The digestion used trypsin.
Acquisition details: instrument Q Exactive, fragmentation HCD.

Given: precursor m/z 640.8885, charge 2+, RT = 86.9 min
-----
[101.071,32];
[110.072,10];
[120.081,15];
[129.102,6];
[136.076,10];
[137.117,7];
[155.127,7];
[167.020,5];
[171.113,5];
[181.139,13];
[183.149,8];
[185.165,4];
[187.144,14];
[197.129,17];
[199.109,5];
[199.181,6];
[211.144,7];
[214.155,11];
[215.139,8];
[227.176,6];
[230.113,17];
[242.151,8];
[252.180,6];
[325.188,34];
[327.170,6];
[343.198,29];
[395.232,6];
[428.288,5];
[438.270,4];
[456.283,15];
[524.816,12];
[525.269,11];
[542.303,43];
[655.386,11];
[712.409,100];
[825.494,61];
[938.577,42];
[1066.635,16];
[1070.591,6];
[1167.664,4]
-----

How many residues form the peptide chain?
The peptide is 11 residues long.

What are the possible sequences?
  ITQLLGLPTYR(+6.02), probability 99%

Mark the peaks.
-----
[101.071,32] [imm(Q)];
[110.072,10] [unknown];
[120.081,15] [unknown];
[129.102,6] [unknown];
[136.076,10] [imm(Y)];
[137.117,7] [unknown];
[155.127,7] [unknown];
[167.020,5] [unknown];
[171.113,5] [internal LG];
[181.139,13] [y1];
[183.149,8] [internal LP-CO];
[185.165,4] [unknown];
[187.144,14] [a2];
[197.129,17] [b2-H2O];
[199.109,5] [internal PT];
[199.181,6] [internal LL-CO];
[211.144,7] [internal LP];
[214.155,11] [internal QL-CO];
[215.139,8] [b2];
[227.176,6] [internal LL];
[230.113,17] [internal TQ];
[242.151,8] [internal QL];
[252.180,6] [unknown];
[325.188,34] [b3-H2O];
[327.170,6] [unknown];
[343.198,29] [b3];
[395.232,6] [unknown];
[428.288,5] [a4];
[438.270,4] [b4-H2O];
[456.283,15] [b4];
[524.816,12] [y9-H2O++];
[525.269,11] [unknown];
[542.303,43] [y4];
[655.386,11] [y5];
[712.409,100] [y6];
[825.494,61] [y7];
[938.577,42] [y8];
[1066.635,16] [y9];
[1070.591,6] [unknown];
[1167.664,4] [unknown]
-----

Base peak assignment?
What appears at m/z 712.409 is y6, namely the last 6 residues (GLPTYR), charge 1+.

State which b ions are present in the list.
b2, b3 and b4.

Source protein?
Tubulin-specific chaperone D (TBCD, Q9BTW9), residues 969 to 979.

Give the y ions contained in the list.
y1, y4, y5, y6, y7, y8 and y9.